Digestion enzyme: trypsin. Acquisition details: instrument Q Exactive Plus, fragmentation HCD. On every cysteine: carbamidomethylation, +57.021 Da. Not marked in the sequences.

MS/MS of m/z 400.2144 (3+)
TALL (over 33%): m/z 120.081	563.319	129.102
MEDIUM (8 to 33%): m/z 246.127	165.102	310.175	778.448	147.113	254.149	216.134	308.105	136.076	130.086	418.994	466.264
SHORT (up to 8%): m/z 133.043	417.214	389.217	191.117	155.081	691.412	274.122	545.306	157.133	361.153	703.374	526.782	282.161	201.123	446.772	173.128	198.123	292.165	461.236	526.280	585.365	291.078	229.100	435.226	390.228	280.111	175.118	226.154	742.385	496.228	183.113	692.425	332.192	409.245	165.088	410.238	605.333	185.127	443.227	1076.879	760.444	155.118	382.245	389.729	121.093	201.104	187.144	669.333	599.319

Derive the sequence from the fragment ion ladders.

The neutral mass of the precursor (m/z 400.2144, 3+) is 1197.621 Da.

The y-ion series, read from the C-terminus, with a start of 19.018 (water plus a proton):
y1 147.113: +128.095 = K
y2 310.175: +163.062 = Y
y3 409.245: +99.070 = V
y4 466.264: +57.019 = G
y5 563.319: +97.055 = P
y6 691.412: +128.093 = K
y7 778.448: +87.036 = S
From the last y ion up to MH+: 420.18 = a gap (residues unknown)

That gives {420.18}SKPGVYK; these steps do not settle the rest.

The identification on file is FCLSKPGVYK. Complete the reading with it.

Gap 420.18 -> FC(+57.02)L (420.183)
Whole peptide: calculated 1197.622 Da, measured 1197.621.

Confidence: 99%
Annotated peaks: immonium F at 120.081, y1-H2O at 129.102, y1-NH3 at 130.086, immonium C(cam) at 133.043, immonium Y at 136.076, y1 at 147.113, int PG at 155.081, int LS-CO at 173.128, int LS-H2O at 183.113, int SK-H2O at 198.123, int LS at 201.123, int SK at 216.134, int KP at 226.154, int CL-CO at 246.127, int PGV at 254.149, int CL at 274.122, a2 at 280.111, y5^2+ at 282.161, y2-H2O at 292.165, b2 at 308.105, y2 at 310.175, int CLS at 361.153, int KPGV at 382.245, y7^2+ at 389.729, y3 at 409.245, int PGVY at 417.214, y4 at 466.264, y9^2+ at 526.280, y9^2+ M+1 at 526.782, y5 at 563.319, y6 at 691.412, y7-H2O at 760.444, y7 at 778.448